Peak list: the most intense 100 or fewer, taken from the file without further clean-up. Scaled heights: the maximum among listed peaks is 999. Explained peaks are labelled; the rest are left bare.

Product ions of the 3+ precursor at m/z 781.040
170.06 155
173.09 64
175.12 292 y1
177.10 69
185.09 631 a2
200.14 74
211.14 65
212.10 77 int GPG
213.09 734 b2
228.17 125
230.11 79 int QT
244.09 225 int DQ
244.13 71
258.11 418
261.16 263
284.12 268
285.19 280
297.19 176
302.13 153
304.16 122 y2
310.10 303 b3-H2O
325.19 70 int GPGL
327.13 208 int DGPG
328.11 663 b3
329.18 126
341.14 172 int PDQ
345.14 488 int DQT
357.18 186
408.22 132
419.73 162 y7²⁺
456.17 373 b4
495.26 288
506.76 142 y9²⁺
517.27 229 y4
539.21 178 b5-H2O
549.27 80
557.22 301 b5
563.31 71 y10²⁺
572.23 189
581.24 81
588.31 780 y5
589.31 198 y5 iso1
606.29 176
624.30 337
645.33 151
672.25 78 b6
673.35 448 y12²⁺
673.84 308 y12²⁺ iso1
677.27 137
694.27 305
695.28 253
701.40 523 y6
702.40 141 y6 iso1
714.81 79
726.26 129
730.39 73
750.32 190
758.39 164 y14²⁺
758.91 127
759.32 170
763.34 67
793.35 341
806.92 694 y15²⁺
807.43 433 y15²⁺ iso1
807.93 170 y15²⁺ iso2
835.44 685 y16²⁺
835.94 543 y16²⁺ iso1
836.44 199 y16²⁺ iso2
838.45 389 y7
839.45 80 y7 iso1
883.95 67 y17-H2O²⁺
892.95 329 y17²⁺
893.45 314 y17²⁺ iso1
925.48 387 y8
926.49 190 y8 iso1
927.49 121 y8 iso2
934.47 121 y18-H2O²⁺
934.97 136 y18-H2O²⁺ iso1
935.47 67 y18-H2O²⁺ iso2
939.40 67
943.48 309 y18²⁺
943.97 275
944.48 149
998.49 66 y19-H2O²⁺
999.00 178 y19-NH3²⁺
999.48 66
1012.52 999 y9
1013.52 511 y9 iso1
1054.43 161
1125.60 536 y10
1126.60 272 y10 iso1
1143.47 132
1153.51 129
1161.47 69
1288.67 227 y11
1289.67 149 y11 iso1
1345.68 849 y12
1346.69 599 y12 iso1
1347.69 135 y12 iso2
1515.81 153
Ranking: {"DPDQTDGPGLGYLSSHIANVER": "very high, 99%"}
Chemical formula: C99H153N29O37; Monoisotopic mass: 2340.0982 Da; Bond coverage: 18 of 21; Protein's organism: Mus musculus; Neutral mass: 2340.098 Da; Residues the ladder does not order: D1-P2, G9-L10, N19-V20

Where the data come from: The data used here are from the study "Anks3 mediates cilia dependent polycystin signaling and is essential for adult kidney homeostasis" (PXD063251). The biological source of the sample is Mus musculus. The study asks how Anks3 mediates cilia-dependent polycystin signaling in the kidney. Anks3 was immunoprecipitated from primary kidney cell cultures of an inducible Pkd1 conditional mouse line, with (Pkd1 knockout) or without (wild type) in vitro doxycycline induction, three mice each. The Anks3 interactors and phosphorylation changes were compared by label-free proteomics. Recorded for this sample: strain: Pkd1 flox/flox; Pax8rtTA; TetOCre; material: primary kidney cell culture; extract: anti-Anks3 immunoprecipitate, 75 kDa gel band. enzyme=trypsin. Spectrometer: Q Exactive Plus.